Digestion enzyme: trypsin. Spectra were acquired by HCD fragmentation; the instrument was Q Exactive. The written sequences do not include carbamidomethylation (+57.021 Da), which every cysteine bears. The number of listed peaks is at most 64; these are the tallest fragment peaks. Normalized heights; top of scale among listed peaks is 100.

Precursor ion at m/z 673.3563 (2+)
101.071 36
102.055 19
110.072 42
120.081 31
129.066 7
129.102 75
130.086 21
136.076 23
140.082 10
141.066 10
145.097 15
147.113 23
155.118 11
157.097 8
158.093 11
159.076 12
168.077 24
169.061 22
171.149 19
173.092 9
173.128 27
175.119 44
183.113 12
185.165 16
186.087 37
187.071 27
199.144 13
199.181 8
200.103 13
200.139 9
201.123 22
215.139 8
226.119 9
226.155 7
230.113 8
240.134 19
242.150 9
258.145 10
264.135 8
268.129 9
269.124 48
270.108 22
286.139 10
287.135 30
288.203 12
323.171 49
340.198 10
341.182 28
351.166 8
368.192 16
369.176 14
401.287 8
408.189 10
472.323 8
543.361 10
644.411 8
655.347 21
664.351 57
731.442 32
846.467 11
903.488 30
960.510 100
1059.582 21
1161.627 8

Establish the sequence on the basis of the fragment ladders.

The precursor m/z of 673.3563 at charge 2+ translates to a neutral mass of 1344.698 Da.

y series (read from the C-terminus; start 19.018, water plus a proton):
y1 175.119: +156.101 = R
y2 288.203: +113.084 = L/I
y3 401.287: +113.084 = L/I
y4 472.323: +71.036 = A
y5 543.361: +71.038 = A
y6 644.411: +101.050 = T
y7 731.442: +87.031 = S
y8 846.467: +115.025 = D
y9 903.488: +57.021 = G
y10 960.510: +57.022 = G
y11 1059.582: +99.072 = V
From: last y ion; to: whole peptide (MH+); difference: 286.12 = a stretch of undetermined residues

b series, read from the N-terminus, starting from a proton (1.007):
b2 186.087: +185.080 = a gap (could be A + N, or G + Q, in either order)
b3 287.135: +101.048 = T

From these steps alone: {185.080}TVGGDSTAALLR. Leu and Ile weigh the same, so both are written L.

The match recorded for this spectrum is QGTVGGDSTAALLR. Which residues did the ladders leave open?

185.080: QG, 185.080 by calculation
Peptide mass: 1344.700 Da (calculated).

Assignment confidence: 99%
Fragment annotation:
175.119,y1
288.203,y2
401.287,y3
472.323,y4
543.361,y5
644.411,y6
731.442,y7
846.467,y8
903.488,y9
960.510,y10
1059.582,y11
186.087,b2
287.135,b3
168.077,b2-H2O
169.061,b2-NH3
269.124,b3-H2O
270.108,b3-NH3
368.192,b4-H2O
369.176,b4-NH3
101.071,a1
158.093,a2
664.351,prec-H2O^2
129.102,int VG-CO
141.066,int GT-H2O
145.097,int TA-CO
157.097,int VG
159.076,int GT
173.092,int TA
173.128,int TV-CO
183.113,int TV-H2O
201.123,int TV
240.134,int GTV-H2O
258.145,int GTV